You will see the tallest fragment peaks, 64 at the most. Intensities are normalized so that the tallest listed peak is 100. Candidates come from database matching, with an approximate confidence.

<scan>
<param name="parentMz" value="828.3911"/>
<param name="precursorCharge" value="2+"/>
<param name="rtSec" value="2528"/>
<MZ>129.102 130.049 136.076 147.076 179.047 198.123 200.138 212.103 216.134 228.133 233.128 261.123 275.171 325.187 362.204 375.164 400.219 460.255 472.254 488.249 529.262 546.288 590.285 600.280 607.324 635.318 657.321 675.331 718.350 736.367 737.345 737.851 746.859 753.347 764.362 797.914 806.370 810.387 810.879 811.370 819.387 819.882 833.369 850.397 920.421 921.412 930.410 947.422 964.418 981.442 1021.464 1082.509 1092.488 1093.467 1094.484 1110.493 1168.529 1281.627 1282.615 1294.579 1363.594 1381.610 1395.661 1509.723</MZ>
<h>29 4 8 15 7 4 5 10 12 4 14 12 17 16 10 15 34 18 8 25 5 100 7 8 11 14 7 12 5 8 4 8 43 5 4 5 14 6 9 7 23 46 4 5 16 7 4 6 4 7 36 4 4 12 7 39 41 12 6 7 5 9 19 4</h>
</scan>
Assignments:
546.288	y5
819.882	prec-NH3++
746.859	y13++
1168.529	y10
1110.493	b9
1021.464	y9
400.219	int. PSSK
488.249	b4
819.387	prec-H2O++
1395.661	y12
460.255	a4
275.171	y2
920.421	y8
325.187	int. PNL
375.164	b3
147.076	y1
635.318	b5
233.128	a2
806.370	y7
261.123	b2
675.331	y6
1281.627	y11
216.134	int. SK
1093.467	b9-NH3
607.324	a5
362.204	y3
212.103	int. PN
1381.610	b12
736.367	b6
737.851	y13-H2O++
472.254	int. PNLF
136.076	immonium Y
981.442	b8
657.321	y6-H2O
1294.579	b11
718.350	b6-H2O
1363.594	b12-H2O
200.138	int. NL-CO
529.262	y5-NH3
1092.488	b9-H2O
964.418	b8-NH3
130.049	y1-NH3
228.133	int. NL
198.123	int. SK-H2O
Ranked matches: {"YPNLFTNMEPSSKQ": 0.99}
PTMs: none
Formula: C73H110N18O24S
Precursor mass error: +0.9 ppm
Bonds covered: 12 of 13
Order taken from the database: P10-S11

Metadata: Conditions of this sample: run type: standard. Frag. method: HCD. The sample consists of synthetic peptides.